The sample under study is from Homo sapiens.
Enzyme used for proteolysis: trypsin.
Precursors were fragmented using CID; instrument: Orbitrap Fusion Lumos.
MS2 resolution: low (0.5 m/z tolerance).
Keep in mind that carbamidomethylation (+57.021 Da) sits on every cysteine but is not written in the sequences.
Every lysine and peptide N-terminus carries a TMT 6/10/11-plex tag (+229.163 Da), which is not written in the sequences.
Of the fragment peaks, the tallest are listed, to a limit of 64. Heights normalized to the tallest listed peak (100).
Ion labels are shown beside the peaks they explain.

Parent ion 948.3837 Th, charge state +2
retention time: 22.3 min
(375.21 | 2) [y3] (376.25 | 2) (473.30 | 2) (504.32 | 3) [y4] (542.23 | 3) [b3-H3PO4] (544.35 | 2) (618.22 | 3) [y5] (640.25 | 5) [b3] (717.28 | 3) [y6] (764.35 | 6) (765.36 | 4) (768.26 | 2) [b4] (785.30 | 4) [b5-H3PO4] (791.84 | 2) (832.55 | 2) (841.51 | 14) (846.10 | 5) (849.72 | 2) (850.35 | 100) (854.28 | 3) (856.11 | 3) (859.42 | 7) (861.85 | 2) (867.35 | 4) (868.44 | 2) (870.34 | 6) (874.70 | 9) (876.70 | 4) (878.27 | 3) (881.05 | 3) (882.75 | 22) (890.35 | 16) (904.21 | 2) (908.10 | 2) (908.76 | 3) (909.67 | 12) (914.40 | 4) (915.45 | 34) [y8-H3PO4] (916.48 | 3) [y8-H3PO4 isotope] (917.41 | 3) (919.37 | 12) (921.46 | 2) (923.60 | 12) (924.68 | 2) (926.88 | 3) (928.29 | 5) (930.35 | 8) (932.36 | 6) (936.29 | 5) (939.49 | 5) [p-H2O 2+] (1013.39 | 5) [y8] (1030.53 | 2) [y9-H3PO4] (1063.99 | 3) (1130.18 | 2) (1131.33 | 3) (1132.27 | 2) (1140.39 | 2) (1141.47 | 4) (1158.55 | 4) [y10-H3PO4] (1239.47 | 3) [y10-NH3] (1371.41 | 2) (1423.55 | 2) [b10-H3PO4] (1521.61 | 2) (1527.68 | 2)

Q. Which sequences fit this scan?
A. S(+79.97)QDQDS(+79.97)EVNELSR
ID confidence: 99%
Alternative assignments: -